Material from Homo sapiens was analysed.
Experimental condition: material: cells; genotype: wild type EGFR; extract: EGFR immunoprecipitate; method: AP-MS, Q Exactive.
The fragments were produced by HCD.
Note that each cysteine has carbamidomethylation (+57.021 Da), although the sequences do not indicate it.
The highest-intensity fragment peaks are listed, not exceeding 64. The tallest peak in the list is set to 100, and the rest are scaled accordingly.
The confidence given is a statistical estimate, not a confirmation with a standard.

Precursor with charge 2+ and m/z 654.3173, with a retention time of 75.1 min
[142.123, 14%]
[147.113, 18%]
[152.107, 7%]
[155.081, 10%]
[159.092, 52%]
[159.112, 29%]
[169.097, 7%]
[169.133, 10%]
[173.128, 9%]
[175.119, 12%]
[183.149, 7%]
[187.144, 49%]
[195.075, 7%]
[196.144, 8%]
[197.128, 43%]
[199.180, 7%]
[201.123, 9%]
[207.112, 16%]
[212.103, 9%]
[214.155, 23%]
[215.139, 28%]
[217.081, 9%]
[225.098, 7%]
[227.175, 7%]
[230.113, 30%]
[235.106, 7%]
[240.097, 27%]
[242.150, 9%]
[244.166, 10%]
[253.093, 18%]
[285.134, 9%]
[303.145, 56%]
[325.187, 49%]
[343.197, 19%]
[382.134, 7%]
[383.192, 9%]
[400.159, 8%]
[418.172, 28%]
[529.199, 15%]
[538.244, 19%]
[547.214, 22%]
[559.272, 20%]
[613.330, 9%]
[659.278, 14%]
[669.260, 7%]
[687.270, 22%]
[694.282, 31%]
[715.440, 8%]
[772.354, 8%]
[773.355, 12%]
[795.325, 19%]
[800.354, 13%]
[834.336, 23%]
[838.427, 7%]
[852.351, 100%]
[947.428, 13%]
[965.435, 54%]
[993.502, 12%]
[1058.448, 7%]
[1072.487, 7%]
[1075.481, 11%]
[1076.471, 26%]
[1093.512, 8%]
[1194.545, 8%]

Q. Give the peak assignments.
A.
a2: 187.144
b2-H2O: 197.128
int. TQ-H2O: 212.103
int. QL-CO: 214.155
b2: 215.139
int. DH-CO: 225.098
int. TQ: 230.113
int. QL: 242.150
int. DH: 253.093
y2-H2O: 285.134
y2: 303.145
b3-H2O: 325.187
b3: 343.197
int. EDH: 382.134
y3-H2O: 400.159
y3: 418.172
y4-H2O: 529.199
y9-H2O 2+: 538.244
y4: 547.214
y5: 694.282
y6: 795.325
y7-H2O: 834.336
y7: 852.351
y8-H2O: 947.428
y8: 965.435
y9-H2O: 1075.481
y9-NH3: 1076.471
y10: 1194.545

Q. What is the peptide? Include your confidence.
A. LTQLGTFEDHF, high, 99%

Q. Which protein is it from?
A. Epidermal growth factor receptor (EGFR, P00533), residues 38 to 48.

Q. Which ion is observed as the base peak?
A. That peak, m/z 852.351, is y7: the last 7 residues (GTFEDHF), charge 1+.

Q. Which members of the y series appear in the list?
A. y2, y3, y4, y5, y6, y7, y8 and y10.

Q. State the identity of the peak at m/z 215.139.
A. mz=215.139; ion=b2; description=the first 2 residues (LT), charge 1+